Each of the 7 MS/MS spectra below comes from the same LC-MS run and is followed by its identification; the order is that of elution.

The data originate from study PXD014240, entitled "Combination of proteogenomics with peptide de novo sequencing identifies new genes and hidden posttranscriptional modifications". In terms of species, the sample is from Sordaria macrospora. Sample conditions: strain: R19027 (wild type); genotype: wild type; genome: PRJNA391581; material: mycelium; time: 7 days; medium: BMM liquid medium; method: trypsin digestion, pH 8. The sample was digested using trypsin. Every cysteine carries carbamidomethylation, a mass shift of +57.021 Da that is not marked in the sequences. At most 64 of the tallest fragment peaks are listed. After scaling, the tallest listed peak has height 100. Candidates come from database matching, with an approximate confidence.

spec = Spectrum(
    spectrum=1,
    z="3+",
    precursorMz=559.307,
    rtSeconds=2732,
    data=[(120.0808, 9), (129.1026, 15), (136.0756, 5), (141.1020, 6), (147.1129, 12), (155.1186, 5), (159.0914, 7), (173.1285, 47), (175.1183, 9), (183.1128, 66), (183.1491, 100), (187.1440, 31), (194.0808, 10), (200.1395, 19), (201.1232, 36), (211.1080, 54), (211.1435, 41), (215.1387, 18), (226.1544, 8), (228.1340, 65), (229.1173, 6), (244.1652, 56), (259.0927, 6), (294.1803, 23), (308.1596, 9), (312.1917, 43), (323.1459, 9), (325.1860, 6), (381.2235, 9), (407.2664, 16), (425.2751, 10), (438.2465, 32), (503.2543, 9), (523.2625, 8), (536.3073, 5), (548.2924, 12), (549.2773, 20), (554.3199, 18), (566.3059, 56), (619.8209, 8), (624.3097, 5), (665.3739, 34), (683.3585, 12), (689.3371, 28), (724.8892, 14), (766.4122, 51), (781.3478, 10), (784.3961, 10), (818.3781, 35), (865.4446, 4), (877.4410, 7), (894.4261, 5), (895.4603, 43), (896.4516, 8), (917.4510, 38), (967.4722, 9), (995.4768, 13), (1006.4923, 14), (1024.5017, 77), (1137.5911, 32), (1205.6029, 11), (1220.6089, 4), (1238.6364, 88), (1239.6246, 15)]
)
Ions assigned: {"y1": 147.1129, "y2": 244.1652, "y3": 381.2235, "y4": 438.2465, "y5": 566.3059, "y6": 665.3739, "y7": 766.4122, "y8": 895.4603, "y9": 1024.5017, "y10": 1137.5911, "y11": 1238.6364, "y11^2": 619.8209, "y13^2": 724.8892, "b2": 228.1340, "b3": 325.1860, "y1-18": 129.1026, "y2-18": 226.1544, "y5-17": 549.2773, "y8-18": 877.4410, "y9-18": 1006.4923, "b2-17": 211.1080, "b3-17": 308.1596, "a2": 200.1395, "TV-28 internal": 173.1285, "TV-18 internal": 183.1128, "PI-28 internal": 183.1491, "IT-28 internal": 187.1440, "TV internal": 201.1232, "PI internal": 211.1435, "IT internal": 215.1387, "EE internal": 259.0927, "PIT-18 internal": 294.1803, "PIT internal": 312.1917, "QGH internal": 323.1459, "PITI internal": 425.2751, "PITIE internal": 554.3199, "PITIEE internal": 683.3585}
Proposed peptides:
  LNPITIEETVQGHPK - 99%
Calculated mass: 1674.8941 Da
Measured neutral mass: 1674.899 Da
Order not fixed by the main ion series: L1-N2

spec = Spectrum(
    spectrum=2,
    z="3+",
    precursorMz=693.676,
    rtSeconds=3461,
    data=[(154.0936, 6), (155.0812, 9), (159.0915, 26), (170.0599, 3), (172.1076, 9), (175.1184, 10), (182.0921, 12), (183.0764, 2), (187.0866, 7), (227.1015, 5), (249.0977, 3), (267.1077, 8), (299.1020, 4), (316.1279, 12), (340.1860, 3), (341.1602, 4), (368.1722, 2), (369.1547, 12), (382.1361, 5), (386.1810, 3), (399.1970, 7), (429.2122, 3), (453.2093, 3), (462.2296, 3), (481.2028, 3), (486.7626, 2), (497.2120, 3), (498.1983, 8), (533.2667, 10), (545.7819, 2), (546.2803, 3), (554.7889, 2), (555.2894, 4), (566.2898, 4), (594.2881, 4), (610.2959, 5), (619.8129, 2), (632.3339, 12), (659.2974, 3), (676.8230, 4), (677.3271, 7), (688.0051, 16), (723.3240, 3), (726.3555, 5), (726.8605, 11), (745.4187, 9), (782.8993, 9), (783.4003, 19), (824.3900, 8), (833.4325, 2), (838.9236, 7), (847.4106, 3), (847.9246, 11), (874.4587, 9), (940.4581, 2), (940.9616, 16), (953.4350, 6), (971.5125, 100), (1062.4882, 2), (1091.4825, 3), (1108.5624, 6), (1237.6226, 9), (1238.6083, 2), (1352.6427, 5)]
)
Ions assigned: {"y1": 175.1184, "y4": 462.2296, "y5": 533.2667, "y6": 632.3339, "y7": 745.4187, "y8": 874.4587, "y9": 971.5125, "y10": 1108.5624, "y10^2": 554.7889, "y11": 1237.6226, "y12": 1352.6427, "y12^2": 676.8230, "y13^2": 726.3555, "y14^2": 782.8993, "y16^2": 940.4581, "b3": 386.1810, "y10-18^2": 545.7819, "y10-17^2": 546.2803, "b2-18": 182.0921, "b2-17": 183.0764, "b3-18": 368.1722, "b3-17": 369.1547, "b4-18": 497.2120, "b4-17": 498.1983, "b5-18": 610.2959, "b7-18": 824.3900, "b8-18": 953.4350, "b9-17": 1091.4825, "a2": 172.1076, "precursor-17^3": 688.0051, "PE internal": 227.1015, "EH-18 internal": 249.0977, "EH internal": 267.1077, "WE internal": 316.1279, "PEI internal": 340.1860, "DEH internal": 382.1361, "WEL internal": 429.2122, "VDEH internal": 481.2028, "imm W": 159.0915}
Proposed peptides:
  QAWELVDEHPEIVAATDR - 99%
Calculated mass: 2078.0069 Da
Measured neutral mass: 2078.006 Da
Order not fixed by the main ion series: Q1-A2, A15-D17

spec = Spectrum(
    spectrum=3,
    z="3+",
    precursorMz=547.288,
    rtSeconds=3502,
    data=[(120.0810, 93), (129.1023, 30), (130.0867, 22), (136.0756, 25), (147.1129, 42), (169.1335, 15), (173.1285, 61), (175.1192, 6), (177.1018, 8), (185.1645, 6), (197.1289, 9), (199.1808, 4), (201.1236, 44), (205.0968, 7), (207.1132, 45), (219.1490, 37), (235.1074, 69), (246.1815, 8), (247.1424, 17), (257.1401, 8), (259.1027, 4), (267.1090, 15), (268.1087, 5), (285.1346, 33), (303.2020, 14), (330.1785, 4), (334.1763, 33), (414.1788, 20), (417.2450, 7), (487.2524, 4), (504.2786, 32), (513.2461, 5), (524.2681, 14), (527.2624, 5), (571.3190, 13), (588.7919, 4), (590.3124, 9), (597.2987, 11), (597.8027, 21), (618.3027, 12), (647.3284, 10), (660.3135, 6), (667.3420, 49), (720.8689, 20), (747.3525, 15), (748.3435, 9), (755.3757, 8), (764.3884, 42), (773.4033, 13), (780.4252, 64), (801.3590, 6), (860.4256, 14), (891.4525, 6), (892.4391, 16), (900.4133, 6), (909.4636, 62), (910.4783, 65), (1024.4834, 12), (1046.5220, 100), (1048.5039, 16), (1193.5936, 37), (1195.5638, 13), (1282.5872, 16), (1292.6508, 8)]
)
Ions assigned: {"y1": 147.1129, "y2": 246.1815, "y3": 303.2020, "y4": 417.2450, "y5": 504.2786, "y6": 667.3420, "y6^2": 334.1763, "y7": 780.4252, "y8": 909.4636, "y9": 1046.5220, "y10": 1193.5936, "y10^2": 597.2987, "y11": 1292.6508, "b2": 201.1236, "b7": 860.4256, "b8^2": 487.2524, "y1-18": 129.1023, "y1-17": 130.0867, "y8-18": 891.4525, "y8-17": 892.4391, "y10-17^2": 588.7919, "y13-17^2": 755.3757, "b3-18": 330.1785, "b11-18^2": 660.3135, "a2": 173.1285, "SF-28 internal": 207.1132, "FV-28 internal": 219.1490, "SF internal": 235.1074, "FV internal": 247.1424, "FH-28 internal": 257.1401, "SNG internal": 259.1027, "HE internal": 267.1090, "FH internal": 285.1346, "FHE internal": 414.1788, "VFHE internal": 513.2461, "FHEL internal": 527.2624, "imm F": 120.0810, "imm Y": 136.0756}
Proposed peptides:
  ISFVFHELYSNGVK - 99%
Calculated mass: 1638.8406 Da
Measured neutral mass: 1638.842 Da
Order not fixed by the main ion series: I1-S2

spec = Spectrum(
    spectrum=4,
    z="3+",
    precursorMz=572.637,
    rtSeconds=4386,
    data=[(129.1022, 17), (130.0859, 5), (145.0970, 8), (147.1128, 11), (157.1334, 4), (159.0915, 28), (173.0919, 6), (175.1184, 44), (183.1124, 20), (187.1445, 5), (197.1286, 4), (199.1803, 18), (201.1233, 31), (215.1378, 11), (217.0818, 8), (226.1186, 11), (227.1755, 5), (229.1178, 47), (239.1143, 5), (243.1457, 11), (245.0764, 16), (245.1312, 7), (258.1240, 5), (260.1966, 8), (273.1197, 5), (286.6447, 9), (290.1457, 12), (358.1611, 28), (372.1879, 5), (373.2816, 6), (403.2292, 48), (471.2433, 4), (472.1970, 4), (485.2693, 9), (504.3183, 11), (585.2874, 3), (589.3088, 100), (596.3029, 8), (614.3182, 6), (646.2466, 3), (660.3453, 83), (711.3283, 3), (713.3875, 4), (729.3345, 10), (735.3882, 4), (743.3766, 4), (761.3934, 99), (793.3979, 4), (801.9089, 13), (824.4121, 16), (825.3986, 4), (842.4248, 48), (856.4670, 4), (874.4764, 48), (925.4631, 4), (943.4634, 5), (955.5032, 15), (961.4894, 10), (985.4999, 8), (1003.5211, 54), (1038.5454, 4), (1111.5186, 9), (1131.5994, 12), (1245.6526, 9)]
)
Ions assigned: {"y1": 175.1184, "y2": 290.1457, "y3": 403.2292, "y4": 589.3088, "y5": 660.3453, "y6": 761.3934, "y7": 874.4764, "y8": 1003.5211, "y10": 1245.6526, "y13^2": 801.9089, "b2": 229.1178, "b3": 358.1611, "b4": 471.2433, "b5": 585.2874, "b6": 713.3875, "b7": 842.4248, "b8": 955.5032, "y2-17": 273.1197, "y4-17^2": 286.6447, "y6-18": 743.3766, "y7-18": 856.4670, "y8-18": 985.4999, "y12-18^2": 735.3882, "y13-17^2": 793.3979, "b7-18": 824.4121, "b7-17": 825.3986, "b9-18": 1038.5454, "a2": 201.1233, "TA-28 internal": 145.0970, "TA internal": 173.0919, "IT-28 internal": 187.1445, "IT-18 internal": 197.1286, "IT internal": 215.1378, "DE-28 internal": 217.0818, "NK internal": 243.1457, "DE internal": 245.0764, "AW internal": 258.1240, "NKE internal": 372.1879, "ELNK internal": 485.2693, "imm W": 159.0915}
Proposed peptides:
  LDELNKEITAWLDR - 99%
Calculated mass: 1714.8890 Da
Measured neutral mass: 1714.889 Da
Order not fixed by the main ion series: none

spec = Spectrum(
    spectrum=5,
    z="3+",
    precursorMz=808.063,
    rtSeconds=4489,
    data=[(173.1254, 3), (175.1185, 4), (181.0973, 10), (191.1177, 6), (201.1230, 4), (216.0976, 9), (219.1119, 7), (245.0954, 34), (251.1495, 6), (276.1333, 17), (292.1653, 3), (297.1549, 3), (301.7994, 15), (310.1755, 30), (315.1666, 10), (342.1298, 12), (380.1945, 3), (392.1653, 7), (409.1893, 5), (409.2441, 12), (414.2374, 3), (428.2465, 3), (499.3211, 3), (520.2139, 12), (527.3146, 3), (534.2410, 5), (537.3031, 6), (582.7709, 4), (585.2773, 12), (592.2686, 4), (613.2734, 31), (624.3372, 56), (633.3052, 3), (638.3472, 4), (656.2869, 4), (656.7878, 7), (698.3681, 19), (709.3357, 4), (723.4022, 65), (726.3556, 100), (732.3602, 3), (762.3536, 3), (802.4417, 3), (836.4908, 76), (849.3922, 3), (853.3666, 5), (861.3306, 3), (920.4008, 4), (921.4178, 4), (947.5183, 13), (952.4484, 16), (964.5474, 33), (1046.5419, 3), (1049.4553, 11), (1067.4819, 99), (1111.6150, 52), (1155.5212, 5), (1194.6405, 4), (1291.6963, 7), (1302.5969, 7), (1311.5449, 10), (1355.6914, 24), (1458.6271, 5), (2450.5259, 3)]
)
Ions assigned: {"y2": 310.1755, "y3": 409.2441, "y4": 537.3031, "y5": 624.3372, "y6": 723.4022, "y7": 836.4908, "y8": 964.5474, "y9": 1111.6150, "y11": 1355.6914, "b2": 219.1119, "b5": 613.2734, "b6": 726.3556, "b8": 952.4484, "b9": 1067.4819, "b9^2": 534.2410, "b10^2": 582.7709, "b11": 1311.5449, "b11^2": 656.2869, "b12": 1458.6271, "y2-18": 292.1653, "y8-17": 947.5183, "y11-64": 1291.6963, "b6-17": 709.3357, "b9-18": 1049.4553, "a2": 191.1177, "a5": 585.2773, "SQ internal": 216.0976, "PM[+15.9949] internal": 245.0954, "HL internal": 251.1495, "FQ internal": 276.1333, "VSQ-18 internal": 297.1549, "VSQ internal": 315.1666, "PED internal": 342.1298, "EHL internal": 380.1945, "PM[+15.9949]F internal": 392.1653, "VSQV internal": 414.2374, "QLVS internal": 428.2465, "PM[+15.9949]FQL internal": 633.3052}
Proposed peptides:
  FAQEHLPEDPM[+15.9949]FQLVSQVYK - 99%
Calculated mass: 2421.1675 Da
Measured neutral mass: 2421.167 Da
Order not fixed by the main ion series: F1-A2, Q3-H5, P7-E8, Y19-K20

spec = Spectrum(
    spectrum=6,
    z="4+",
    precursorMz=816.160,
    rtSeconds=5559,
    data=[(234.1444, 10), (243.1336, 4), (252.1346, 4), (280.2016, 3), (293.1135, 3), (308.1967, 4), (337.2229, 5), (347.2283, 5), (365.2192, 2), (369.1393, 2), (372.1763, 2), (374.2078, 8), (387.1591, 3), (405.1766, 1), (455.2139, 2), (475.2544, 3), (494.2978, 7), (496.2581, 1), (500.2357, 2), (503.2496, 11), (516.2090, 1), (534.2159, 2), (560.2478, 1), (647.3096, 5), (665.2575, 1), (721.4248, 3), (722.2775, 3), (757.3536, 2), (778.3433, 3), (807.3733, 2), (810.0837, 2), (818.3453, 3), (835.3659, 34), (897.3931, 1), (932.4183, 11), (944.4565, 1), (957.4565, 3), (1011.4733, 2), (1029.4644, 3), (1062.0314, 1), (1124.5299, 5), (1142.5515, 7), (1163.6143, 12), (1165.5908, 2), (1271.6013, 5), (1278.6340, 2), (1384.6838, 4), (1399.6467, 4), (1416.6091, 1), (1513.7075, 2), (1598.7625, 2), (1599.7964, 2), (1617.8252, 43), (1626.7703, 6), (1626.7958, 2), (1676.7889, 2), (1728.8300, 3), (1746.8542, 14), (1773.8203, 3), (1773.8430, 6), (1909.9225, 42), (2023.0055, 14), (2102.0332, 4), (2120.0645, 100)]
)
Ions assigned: {"y2": 234.1444, "y3": 347.2283, "y4": 494.2978, "y6": 721.4248, "y10": 1163.6143, "y11": 1278.6340, "y14": 1617.8252, "y15": 1746.8542, "y16": 1909.9225, "y17": 2023.0055, "y18": 2120.0645, "y20^2": 1165.5908, "b2": 243.1336, "b3": 372.1763, "b4": 500.2357, "b5": 647.3096, "b6": 778.3433, "b7": 835.3659, "b8": 932.4183, "b9": 1029.4644, "b10": 1142.5515, "y14-18": 1599.7964, "y18-18": 2102.0332, "b7-17": 818.3453, "b10-18": 1124.5299, "b14-18": 1626.7958, "a7": 807.3733, "GPP internal": 252.1346, "YE internal": 293.1135, "PPI internal": 308.1967, "GPPI internal": 365.2192, "PLY internal": 374.2078, "EQF internal": 405.1766, "PLED internal": 455.2139, "PLYE internal": 503.2496, "EEQF internal": 534.2159}
Proposed peptides:
  IEEQFMGPPIPLYEPLEDGRNDNIFISK - 99%
Calculated mass: 3260.6064 Da
Measured neutral mass: 3260.611 Da
Order not fixed by the main ion series: I1-E2, P15-E17, G19-D22, N23-I24, S27-K28

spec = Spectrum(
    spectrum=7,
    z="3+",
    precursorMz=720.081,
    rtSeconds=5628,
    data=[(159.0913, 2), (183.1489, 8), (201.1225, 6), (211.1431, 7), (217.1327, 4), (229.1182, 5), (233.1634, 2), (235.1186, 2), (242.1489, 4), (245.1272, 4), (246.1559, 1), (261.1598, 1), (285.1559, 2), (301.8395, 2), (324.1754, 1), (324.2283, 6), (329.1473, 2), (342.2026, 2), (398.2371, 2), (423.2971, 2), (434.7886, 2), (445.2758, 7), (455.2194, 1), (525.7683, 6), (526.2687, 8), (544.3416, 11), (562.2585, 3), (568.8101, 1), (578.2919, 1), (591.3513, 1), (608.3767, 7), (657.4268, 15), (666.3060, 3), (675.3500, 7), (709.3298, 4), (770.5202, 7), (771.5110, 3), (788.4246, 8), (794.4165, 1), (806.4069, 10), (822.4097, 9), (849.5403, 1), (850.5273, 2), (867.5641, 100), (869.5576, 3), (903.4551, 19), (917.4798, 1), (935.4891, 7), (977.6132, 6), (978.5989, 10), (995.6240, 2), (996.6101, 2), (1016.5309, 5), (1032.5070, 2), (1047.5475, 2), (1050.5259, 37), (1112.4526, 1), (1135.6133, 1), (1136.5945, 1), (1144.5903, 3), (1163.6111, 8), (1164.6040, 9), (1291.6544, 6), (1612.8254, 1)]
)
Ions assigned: {"y4": 445.2758, "y5": 544.3416, "y6": 657.4268, "y7": 770.5202, "y8": 867.5641, "y9": 995.6240, "b2": 245.1272, "b6": 709.3298, "b7": 822.4097, "b8": 935.4891, "b9": 1050.5259, "b9^2": 525.7683, "b10": 1163.6111, "b11": 1291.6544, "y8-17": 850.5273, "y9-17": 978.5989, "b3-18": 324.1754, "b8-18": 917.4798, "b9-18": 1032.5070, "a2": 217.1327, "a7": 794.4165, "a10": 1135.6133, "PL-28 internal": 183.1489, "LD-28 internal": 201.1225, "PL internal": 211.1431, "LD internal": 229.1182, "PH internal": 235.1186, "LQ internal": 242.1489, "VNA internal": 285.1559, "PLL internal": 324.2283, "LLD internal": 342.2026, "LVNA internal": 398.2371, "PLLV internal": 423.2971, "PPHTE internal": 562.2585, "PHTEL internal": 578.2919, "PLLVNA internal": 608.3767}
Proposed peptides:
  FPPHTELLDLQPLLVNALK - 99%
Calculated mass: 2157.2198 Da
Measured neutral mass: 2157.221 Da
Order not fixed by the main ion series: F1-P2, P3-E6, N16-K19